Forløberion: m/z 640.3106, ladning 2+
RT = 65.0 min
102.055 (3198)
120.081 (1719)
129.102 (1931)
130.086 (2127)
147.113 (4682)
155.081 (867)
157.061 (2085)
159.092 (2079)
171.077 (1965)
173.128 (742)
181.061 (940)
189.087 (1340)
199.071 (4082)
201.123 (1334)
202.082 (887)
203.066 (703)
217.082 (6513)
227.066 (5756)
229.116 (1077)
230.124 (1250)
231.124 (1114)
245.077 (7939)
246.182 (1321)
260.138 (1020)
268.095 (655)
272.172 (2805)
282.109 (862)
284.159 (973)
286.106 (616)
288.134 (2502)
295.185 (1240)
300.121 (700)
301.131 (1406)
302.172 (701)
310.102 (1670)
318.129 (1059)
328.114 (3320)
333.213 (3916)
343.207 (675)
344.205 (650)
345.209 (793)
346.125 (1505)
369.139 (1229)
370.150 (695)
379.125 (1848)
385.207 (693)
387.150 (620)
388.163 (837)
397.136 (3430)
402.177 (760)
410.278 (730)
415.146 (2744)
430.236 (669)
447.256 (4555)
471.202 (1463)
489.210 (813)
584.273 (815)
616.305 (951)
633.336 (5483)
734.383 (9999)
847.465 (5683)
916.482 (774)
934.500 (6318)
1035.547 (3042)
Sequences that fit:
#1 (+42.01)-SDTSLTWNSVK (0.99)
Modified residues: acetylation on the N-terminus; Molecular formula: C55H86N14O21; Theoretical neutral mass: 1278.6092 Da; Precursor error: -2.0 ppm; Share of listed intensity explained: 74%; Backbone bonds with an ion: 9 of 10; Source protein: Lactotransferrin (LTF, P02788); Species: Homo sapiens; Precursor neutral mass: 1278.607 Da; Order not shown by the fragments: S1-D2
Peak identities: {"a1": 102.06, "y1-H2O": 129.10, "y1-NH3": 130.09, "y1": 147.11, "imm(W)": 159.09, "internal TS-H2O": 171.08, "internal SL-CO": 173.13, "internal TS": 189.09, "internal SL": 201.12, "internal NS": 202.08, "a2": 217.08, "b2-H2O": 227.07, "b2": 245.08, "y2": 246.18, "internal TW-CO": 260.14, "internal TSL-H2O": 284.16, "internal TW": 288.13, "internal WN": 301.13, "internal TSL": 302.17, "a3": 318.13, "b3-H2O": 328.11, "y3": 333.21, "b3": 346.13, "internal WNS-H2O": 370.15, "internal WNS": 388.16, "internal TWN": 402.18, "b4-H2O": 415.15, "y4": 447.26, "internal TWNS": 489.21, "y5-NH3": 616.31, "y5": 633.34, "y6": 734.38, "y7": 847.47, "y8-H2O": 916.48, "y8": 934.50, "y9": 1035.55}

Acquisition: Derived from Homo sapiens. Digest: trypsin. Peptide fragmentation: HCD.